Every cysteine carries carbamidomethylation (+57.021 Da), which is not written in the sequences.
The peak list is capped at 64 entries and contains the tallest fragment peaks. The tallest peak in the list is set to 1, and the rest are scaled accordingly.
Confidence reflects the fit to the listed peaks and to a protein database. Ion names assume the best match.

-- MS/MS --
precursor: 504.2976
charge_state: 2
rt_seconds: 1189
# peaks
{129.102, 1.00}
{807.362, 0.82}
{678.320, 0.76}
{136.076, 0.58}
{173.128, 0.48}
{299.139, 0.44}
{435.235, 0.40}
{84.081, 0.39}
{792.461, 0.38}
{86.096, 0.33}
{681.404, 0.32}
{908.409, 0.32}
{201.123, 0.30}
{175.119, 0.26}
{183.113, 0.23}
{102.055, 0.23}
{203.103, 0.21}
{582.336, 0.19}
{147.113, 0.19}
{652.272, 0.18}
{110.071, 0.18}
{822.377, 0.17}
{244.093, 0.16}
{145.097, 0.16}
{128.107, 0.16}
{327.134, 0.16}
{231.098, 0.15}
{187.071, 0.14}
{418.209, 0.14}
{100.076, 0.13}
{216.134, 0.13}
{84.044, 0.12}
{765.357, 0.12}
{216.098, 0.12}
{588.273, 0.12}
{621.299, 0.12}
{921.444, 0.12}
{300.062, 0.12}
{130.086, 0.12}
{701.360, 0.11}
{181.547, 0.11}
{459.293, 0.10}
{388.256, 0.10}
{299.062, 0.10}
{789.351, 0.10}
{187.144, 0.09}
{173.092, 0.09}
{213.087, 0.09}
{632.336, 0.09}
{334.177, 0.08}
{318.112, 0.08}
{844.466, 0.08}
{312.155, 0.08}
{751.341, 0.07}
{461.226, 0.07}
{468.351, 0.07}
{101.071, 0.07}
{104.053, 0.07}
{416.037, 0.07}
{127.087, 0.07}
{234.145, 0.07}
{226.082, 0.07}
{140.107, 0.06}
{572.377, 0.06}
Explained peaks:
imm Q-NH3: 84.044
imm K-NH3: 84.081
imm L/I: 86.096
imm Q: 101.071
y1-H2O: 129.102
y1-NH3: 130.086
imm Y: 136.076
y1: 147.113
y2-NH3: 201.123
b2: 216.134
b4-H2O: 418.209
y4: 459.293
y5: 572.377
y7: 792.461
Likeliest peptide: SKGYILQAK (prob. 99%)
Modified residues: none
Monoisotopic mass: 1006.5811 Da
Precursor error: -0.5 ppm
Share of listed intensity explained: 31%
Bonds covered: 4 of 8
Protein: Glutamate--cysteine ligase regulatory subunit (GCLM, P48507)
Species: Homo sapiens
Order taken from the database: S1-K2, G3-Y4, L6-A8
Looks chimeric with: VTEGGEPYR, charge 2, m/z 504.24; its peaks: y1 175.119, y3 435.235, y5 621.299, y6 678.320, y7 807.362, y8 908.409

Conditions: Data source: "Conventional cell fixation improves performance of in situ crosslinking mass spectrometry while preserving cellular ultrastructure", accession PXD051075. Species in the dataset: Escherichia coli and Homo sapiens. Sample details: strain: A549; material: cells; treatment: no fixation; dose: 1 mM labeling reagent; time: 30 min labeling; medium: Ham's F-12K with 10% FBS. The proteins had been digested by trypsin. Instrument: Orbitrap Eclipse (fragmentation by HCD).